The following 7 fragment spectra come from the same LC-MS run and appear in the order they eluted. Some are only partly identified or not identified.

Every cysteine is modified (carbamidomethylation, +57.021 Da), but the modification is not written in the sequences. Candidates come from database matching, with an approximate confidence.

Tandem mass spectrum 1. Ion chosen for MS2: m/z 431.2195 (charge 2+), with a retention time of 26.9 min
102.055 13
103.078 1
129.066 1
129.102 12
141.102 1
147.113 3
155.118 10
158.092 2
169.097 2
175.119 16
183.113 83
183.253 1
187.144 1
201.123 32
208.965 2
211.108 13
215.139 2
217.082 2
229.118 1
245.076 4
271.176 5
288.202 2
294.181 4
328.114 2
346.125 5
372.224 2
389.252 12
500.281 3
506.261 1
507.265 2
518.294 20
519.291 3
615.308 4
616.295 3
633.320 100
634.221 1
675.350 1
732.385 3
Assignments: y1 +K 147.11 | y5 518.29 | y6 +D 633.32 | y7 +V 732.39 | b2 +EV 229.12 | y1-H2O 129.10 | y5-H2O 500.28 | y6-H2O 615.31 | y6-NH3 616.30 | b2-H2O 211.11 | a1 102.06 | a2 201.12
Sequences that fit: {"EVDKADGK": "70%"}

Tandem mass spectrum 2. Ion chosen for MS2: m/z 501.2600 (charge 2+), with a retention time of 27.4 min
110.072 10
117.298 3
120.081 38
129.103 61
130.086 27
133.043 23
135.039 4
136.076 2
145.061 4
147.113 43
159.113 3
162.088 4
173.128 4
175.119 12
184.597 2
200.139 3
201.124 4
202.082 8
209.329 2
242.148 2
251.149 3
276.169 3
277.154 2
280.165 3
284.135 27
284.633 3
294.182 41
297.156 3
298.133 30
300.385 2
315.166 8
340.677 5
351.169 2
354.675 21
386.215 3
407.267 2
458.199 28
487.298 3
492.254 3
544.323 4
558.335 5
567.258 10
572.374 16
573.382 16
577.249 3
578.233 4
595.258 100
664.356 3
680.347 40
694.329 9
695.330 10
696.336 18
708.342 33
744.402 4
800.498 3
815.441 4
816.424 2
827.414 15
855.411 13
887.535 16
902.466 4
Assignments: y1 +K 147.11 | y2 +F 294.18 | y3 +L 407.27 | y4 +H 544.32 | b4 458.20 | b5 +H 595.26 | b5^2 298.13 | b6 +L 708.34 | b6^2 354.68 | b7 +F 855.41 | y1-H2O 129.10 | y1-NH3 130.09 | y2-H2O 276.17 | y2-NH3 277.15 | b5-H2O 577.25 | b5-NH3 578.23 | a6 680.35 | a7 827.41 | precursor-H2O^2 492.25 | int(HL) 251.15 | imm(H) 110.07 | imm(F) 120.08
Sequences that fit: {"[+42.0106]-GSRDHLFK": "75%"}

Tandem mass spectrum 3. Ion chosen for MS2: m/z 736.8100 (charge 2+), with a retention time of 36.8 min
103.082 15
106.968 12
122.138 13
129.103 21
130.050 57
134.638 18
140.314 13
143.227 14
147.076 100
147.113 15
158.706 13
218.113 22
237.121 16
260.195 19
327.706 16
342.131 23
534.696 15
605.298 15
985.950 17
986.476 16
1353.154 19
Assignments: none made
Sequences that fit: no confident match

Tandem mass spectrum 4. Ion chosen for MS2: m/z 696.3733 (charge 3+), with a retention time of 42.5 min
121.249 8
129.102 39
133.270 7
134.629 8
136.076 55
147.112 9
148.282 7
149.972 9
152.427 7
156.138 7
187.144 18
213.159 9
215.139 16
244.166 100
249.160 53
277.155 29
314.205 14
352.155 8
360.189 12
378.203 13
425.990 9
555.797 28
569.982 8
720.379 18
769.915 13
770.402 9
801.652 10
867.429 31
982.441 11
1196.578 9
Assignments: none made
Sequences that fit: no peptide assigned

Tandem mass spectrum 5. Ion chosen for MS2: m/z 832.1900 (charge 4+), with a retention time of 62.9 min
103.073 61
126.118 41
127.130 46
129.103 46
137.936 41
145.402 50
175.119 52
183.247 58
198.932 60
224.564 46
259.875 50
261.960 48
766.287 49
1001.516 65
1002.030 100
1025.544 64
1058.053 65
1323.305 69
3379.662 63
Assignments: none made
Sequences that fit: no reliable match

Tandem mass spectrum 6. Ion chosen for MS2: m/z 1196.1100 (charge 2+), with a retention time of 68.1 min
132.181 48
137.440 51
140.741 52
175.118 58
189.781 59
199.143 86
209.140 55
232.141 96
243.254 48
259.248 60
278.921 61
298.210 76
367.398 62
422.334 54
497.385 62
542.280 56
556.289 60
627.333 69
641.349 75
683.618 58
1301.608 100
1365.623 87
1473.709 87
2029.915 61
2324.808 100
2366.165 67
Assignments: none made
Sequences that fit: no confident match

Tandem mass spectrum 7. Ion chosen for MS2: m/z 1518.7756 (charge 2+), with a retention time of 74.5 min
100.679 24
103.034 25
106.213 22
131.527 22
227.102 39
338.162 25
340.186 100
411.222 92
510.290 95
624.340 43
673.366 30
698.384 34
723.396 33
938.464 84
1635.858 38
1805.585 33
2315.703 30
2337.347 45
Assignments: y8 938.46 | y14 1635.86 | b6 624.34 | b7 +V 723.40 | int(PEI) 340.19 | int(PEIA) 411.22 | int(PEIAV) 510.29 | int(PPQYVL) 698.38
Sequences that fit: {"NVPEIAVYPAFEAPPQYVLPTYEMAVK": "60%"}

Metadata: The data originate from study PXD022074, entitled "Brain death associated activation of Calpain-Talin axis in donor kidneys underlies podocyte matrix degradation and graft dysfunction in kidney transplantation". The origin of the sample is Homo sapiens. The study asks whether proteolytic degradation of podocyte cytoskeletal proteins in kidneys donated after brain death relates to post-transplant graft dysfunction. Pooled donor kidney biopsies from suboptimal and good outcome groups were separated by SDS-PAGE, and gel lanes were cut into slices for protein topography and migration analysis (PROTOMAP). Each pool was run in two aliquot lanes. Experimental condition: run type: fraction series; material: kidney cortex biopsy, pooled; fraction: gel slice 20. The peptides result from digestion with trypsin. Instrument for these spectra: Q Exactive HF.